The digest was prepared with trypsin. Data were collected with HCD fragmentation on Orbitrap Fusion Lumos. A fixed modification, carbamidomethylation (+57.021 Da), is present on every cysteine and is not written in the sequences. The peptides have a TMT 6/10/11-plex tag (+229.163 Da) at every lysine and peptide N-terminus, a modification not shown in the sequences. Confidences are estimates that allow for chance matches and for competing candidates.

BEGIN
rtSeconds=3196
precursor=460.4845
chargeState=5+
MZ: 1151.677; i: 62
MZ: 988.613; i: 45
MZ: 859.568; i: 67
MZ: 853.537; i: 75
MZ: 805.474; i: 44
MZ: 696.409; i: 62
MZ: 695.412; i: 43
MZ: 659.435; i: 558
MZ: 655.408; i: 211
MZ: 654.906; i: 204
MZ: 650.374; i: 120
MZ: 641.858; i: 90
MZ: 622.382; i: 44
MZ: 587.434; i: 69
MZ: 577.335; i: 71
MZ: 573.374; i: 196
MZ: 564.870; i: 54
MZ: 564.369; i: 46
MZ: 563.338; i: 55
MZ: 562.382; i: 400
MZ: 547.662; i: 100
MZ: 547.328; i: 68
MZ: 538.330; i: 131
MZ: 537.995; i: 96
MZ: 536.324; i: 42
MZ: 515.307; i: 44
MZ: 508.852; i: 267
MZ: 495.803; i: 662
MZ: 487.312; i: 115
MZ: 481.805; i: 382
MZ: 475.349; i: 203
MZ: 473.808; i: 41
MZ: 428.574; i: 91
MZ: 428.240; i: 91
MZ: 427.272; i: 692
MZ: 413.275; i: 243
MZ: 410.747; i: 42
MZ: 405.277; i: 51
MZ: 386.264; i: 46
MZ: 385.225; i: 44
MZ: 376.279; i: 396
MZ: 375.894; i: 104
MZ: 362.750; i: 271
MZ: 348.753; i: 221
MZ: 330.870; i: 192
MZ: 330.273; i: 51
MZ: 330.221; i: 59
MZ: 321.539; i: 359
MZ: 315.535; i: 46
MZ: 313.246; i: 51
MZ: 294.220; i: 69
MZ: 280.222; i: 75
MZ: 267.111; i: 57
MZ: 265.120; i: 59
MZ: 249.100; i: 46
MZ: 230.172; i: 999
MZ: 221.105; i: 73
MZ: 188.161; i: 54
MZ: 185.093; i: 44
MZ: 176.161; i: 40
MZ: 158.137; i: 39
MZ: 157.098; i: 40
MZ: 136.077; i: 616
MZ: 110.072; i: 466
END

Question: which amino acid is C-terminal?
Lysine, written K.

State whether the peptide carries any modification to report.
Modifications to report: none.

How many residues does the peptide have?
Residues: 11.

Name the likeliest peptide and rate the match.
KHEHYEKPSVK (0.99)

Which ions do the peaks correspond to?
| m/z | ion |
|---|---|
| 230.17 | tag ion |
| 427.27 | b3^2 |
| 495.80 | b4^2 |
| 136.08 | immonium Y |
| 659.44 | y4 |
| 110.07 | immonium H |
| 562.38 | y3 |
| 376.28 | y1 |
| 362.75 | b2^2 |
| 508.85 | y5^2 |
| 655.41 | y7^2 M+1 |
| 654.91 | y7^2 |
| 475.35 | y2 |
| 573.37 | y6^2 |
| 330.87 | b4^3 |
| 650.37 | internal YEK |
| 487.31 | internal EK |
| 547.66 | b7^3 M+1 |
| 428.57 | b6^3 M+1 |
| 428.24 | b6^3 |
| 641.86 | b6^2 |
| 853.54 | b3 |
| 577.34 | b5^2 |
| 294.22 | b1^2 |
| 587.43 | b1 |
| 547.33 | b7^3 |
| 330.22 | y4^2 |
| 267.11 | internal HE |
| 564.87 | y6-18^2 M+1 |
| 564.37 | y6-18^2 |
| 249.10 | internal HE-18 |
| 385.23 | b5^3 |
| 185.09 | internal PS |
| 157.10 | internal PS-28 |

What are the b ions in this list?
b1, b2, b3, b4, b5, b6 and b7.

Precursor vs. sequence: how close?
The computed m/z is 460.4806; the error is therefore +8.4 ppm.